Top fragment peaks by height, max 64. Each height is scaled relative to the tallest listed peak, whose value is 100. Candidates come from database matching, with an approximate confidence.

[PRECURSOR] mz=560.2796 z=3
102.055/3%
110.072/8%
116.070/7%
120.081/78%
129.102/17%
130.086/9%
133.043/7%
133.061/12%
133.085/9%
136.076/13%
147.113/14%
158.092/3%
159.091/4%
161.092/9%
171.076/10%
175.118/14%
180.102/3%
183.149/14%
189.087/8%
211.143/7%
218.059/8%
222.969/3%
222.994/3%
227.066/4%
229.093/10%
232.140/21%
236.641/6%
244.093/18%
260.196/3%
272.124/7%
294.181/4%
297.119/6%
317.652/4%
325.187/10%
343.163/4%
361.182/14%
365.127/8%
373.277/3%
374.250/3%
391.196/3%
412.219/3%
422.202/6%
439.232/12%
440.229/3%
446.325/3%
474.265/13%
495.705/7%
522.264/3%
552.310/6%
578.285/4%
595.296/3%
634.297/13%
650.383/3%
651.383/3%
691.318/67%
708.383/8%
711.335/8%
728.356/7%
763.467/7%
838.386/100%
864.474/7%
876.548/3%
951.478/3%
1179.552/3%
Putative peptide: TSTPINNIFGC[Carbamidomethyl]IEGR, secure, 99%
PTMs: carbamidomethylation on C11
Molecular formula: C71H115N21O24S
Calculated mass: 1677.8145 Da
Precursor error: +1.5 ppm
Bonds covered: 10 of 14
Source protein: Transferrin receptor protein 2 (TFR2, Q9UP52)
Species: Homo sapiens
Observed mass: 1677.817 Da
Order not shown by the fragments: T1-S2, T3-I5
Ions assigned:
102.055/3% (immonium E)
110.072/8% (none)
116.070/7% (none)
120.081/78% (immonium F)
129.102/17% (none)
130.086/9% (none)
133.043/7% (immonium C(cam))
133.061/12% (none)
133.085/9% (none)
136.076/13% (none)
147.113/14% (none)
158.092/3% (y1-NH3)
159.091/4% (none)
161.092/9% (a2)
171.076/10% (b2-H2O)
175.118/14% (y1)
180.102/3% (none)
183.149/14% (PI-CO internal)
189.087/8% (b2)
211.143/7% (PI internal)
218.059/8% (GC[Carbamidomethyl] internal)
222.969/3% (none)
222.994/3% (none)
227.066/4% (none)
229.093/10% (NN internal)
232.140/21% (y2)
236.641/6% (none)
244.093/18% (none)
260.196/3% (none)
272.124/7% (b3-H2O)
294.181/4% (none)
297.119/6% (none)
317.652/4% (y5++)
325.187/10% (PIN internal)
343.163/4% (none)
361.182/14% (y3)
365.127/8% (FGC[Carbamidomethyl] internal)
373.277/3% (none)
374.250/3% (none)
391.196/3% (none)
412.219/3% (none)
422.202/6% (none)
439.232/12% (PINN internal)
440.229/3% (none)
446.325/3% (none)
474.265/13% (y4)
495.705/7% (none)
522.264/3% (none)
552.310/6% (PINNI internal)
578.285/4% (none)
595.296/3% (none)
634.297/13% (y5)
650.383/3% (none)
651.383/3% (none)
691.318/67% (y6)
708.383/8% (none)
711.335/8% (b7-NH3)
728.356/7% (b7)
763.467/7% (none)
838.386/100% (y7)
864.474/7% (none)
876.548/3% (none)
951.478/3% (y8)
1179.552/3% (y10)

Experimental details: Biological source: Homo sapiens. The sample: material: liver tissue; method: LC-MS/MS, Q Exactive HF. Enzyme: trypsin. The spectra were recorded with HCD fragmentation.